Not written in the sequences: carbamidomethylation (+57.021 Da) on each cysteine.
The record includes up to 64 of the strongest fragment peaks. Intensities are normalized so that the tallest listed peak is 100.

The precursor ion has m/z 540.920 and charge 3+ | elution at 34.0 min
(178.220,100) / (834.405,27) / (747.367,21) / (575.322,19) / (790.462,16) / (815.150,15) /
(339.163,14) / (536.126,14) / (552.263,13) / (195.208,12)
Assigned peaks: y7 = 834.405, y6 = 747.367, y4 = 575.322, b3-H2O = 339.163
Candidates:
#1 EQVAEETSGDSK[+114.0429]AR	60%
Neutral mass: 1619.738 Da

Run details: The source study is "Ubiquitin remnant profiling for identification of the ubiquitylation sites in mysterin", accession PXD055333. In terms of species, the sample is from Homo sapiens. Experimental condition: strain: HEK293T; material: cells; genotype: mysterin ATPase mutant (K2426A/K2775A) overexpression; extract: K-ε-GG ubiquitin remnant peptide enrichment. Peptides were produced with trypsin as the protease. MS2 spectra: HCD, acquired on Orbitrap Fusion Lumos.